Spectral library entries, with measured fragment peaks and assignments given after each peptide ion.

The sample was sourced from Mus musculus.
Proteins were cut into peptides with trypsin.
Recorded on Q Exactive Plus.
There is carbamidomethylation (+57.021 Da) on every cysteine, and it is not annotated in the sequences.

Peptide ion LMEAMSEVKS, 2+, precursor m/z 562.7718
(84.04 40) <E-H2O immonium>
(84.08 266) <K-NH3 immonium>
(86.09 54)
(86.10 999) <L/I immonium>
(97.45 100)
(101.07 59)
(102.06 42) <E immonium>
(104.05 166) <M immonium>
(110.07 201)
(120.08 172)
(129.07 60)
(129.10 457)
(130.09 35)
(136.08 135)
(147.11 69)
(155.08 132)
(166.09 39)
(169.13 602)
(173.13 49)
(175.12 242)
(183.15 46)
(186.12 53)
(201.09 40) <internal-EA>
(217.08 47) <internal-SE>
(217.14 565) <a2>
(226.12 43)
(228.17 37) <internal-VK>
(234.14 123) <y2>
(244.17 44)
(245.13 190) <b2>
(253.12 41)
(261.09 35) <internal-ME>
(316.15 39) <internal-SEV>
(333.21 58) <y3>
(398.17 59)
(470.24 40)
(519.28 138)
(530.19 41)
(542.33 180)
(546.34 57)
(549.29 42) <y5>
(680.33 57) <y6>
(714.38 38)
(751.35 72)
(842.44 111)
(862.39 47) <y8-H2O>
(880.40 194) <y8>
(1011.45 47) <y9>
Est. probability: 0.99

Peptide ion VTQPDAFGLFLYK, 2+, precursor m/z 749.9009
(119.08 47)
(120.08 421) <F immonium>
(128.11 64)
(129.10 208) <y1-H2O>
(136.08 309) <Y immonium>
(147.11 270) <y1>
(158.96 51)
(159.09 56)
(173.13 203) <a2>
(175.12 61)
(183.11 497) <b2-H2O>
(200.14 65)
(212.10 95) <internal-TQ-H2O>
(213.09 84) <internal-PD>
(215.14 55)
(230.11 161) <internal-TQ>
(240.10 105)
(288.20 54)
(310.18 295) <y2>
(311.17 288) <b3-H2O>
(324.12 89)
(431.20 53)
(500.21 60)
(570.33 236) <y4>
(573.30 64)
(591.31 56)
(601.30 76) <internal-PDAFGL>
(641.34 55)
(740.43 326) <y6>
(861.45 66)
(878.46 159)
(887.50 205) <y7>
(958.52 180)
(959.54 66)
(1073.55 68) <y9>
(1170.62 999) <y10>
Est. probability: 0.99